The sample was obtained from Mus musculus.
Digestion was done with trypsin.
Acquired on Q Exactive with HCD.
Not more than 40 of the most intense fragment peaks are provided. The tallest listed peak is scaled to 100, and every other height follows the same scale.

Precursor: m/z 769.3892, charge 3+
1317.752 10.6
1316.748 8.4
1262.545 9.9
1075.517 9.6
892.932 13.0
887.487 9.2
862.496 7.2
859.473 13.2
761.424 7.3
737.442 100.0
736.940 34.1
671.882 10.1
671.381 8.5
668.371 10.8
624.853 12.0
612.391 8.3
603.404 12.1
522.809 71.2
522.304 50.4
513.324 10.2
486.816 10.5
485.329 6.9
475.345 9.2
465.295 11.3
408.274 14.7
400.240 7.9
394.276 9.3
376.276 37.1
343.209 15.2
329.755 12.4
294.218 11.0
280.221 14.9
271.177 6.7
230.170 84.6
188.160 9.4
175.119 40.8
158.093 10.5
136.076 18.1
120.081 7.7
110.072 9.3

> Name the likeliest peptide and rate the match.
[TMT6plex]-K[TMT6plex]VENDFGSSSC[Carbamidomethyl]DAYLR
Conf.: very high, 99%
Competing matches: n/a

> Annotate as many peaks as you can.
| m/z | ion |
|---|---|
| 120.081 | F immonium |
| 136.076 | Y immonium |
| 158.093 | y1-NH3 |
| 175.119 | y1 |
| 230.170 | cleaved tag |
| 271.177 | y2-NH3 |
| 294.218 | b1^2 |
| 408.274 | b3^2 |
| 465.295 | b4^2 |
| 522.304 | y4 |
| 522.809 | b5^2 |
| 624.853 | b7^2 |
| 668.371 | b8^2 |
| 892.932 | b12^2 |
| 1262.545 | y11 |

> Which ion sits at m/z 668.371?
The peak at m/z 668.371 is assigned to b8^2, which represents the first 8 residues (KVENDFGS), charge 2+.

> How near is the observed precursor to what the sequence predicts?
Expected m/z 769.3878; deviation +1.9 ppm.